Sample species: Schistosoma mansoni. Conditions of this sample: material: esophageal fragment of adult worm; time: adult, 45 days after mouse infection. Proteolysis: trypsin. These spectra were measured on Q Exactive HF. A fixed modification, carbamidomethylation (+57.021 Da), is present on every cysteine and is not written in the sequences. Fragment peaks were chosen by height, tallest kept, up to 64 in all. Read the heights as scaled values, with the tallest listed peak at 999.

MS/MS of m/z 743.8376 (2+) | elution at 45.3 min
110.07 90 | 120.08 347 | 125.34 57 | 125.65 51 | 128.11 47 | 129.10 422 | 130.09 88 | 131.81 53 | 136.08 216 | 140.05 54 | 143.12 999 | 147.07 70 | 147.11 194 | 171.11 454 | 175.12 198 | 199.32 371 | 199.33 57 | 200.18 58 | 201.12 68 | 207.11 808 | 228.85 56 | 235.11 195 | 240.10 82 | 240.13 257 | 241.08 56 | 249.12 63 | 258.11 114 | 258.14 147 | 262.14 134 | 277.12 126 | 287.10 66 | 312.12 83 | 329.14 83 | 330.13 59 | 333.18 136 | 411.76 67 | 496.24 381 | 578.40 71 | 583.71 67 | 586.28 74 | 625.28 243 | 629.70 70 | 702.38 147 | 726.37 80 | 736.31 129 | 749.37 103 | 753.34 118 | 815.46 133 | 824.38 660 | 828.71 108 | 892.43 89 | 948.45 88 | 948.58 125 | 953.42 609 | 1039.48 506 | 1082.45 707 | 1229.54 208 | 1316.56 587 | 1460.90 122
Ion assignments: 147.11 y1 +K, 262.14 y2 +D, 333.18 y3 +A, 496.24 y4 +Y, 625.28 y5 +E, 753.34 y6 +Q, 824.38 y7 +A, 953.42 y8 +E, 1082.45 y9 +E, 1229.54 y10 +F, 1316.56 y11 +S, 171.11 b2 +AV, 258.14 b3 +S, 129.10 y1-H2O, 130.09 y1-NH3, 736.31 y6-NH3, 240.13 b3-H2O, 143.12 a2, 207.11 SF-CO internal, 235.11 SF internal, 240.10 QE-H2O internal, 249.12 FE-CO internal, 258.11 QE internal, 277.12 FE internal, 312.12 EEA-H2O internal, 329.14 EAQ internal, 330.13 EEA internal, 120.08 Imm-F, 136.08 Imm-Y
ID: AVSFEEAQEYADK (99%)
Calculated monoisotopic mass: 1485.6624 Da; Precursor error: -1.1 ppm; Intensity explained: 73%; Bond coverage: 11 of 12; Stretches of unproven order: A1-V2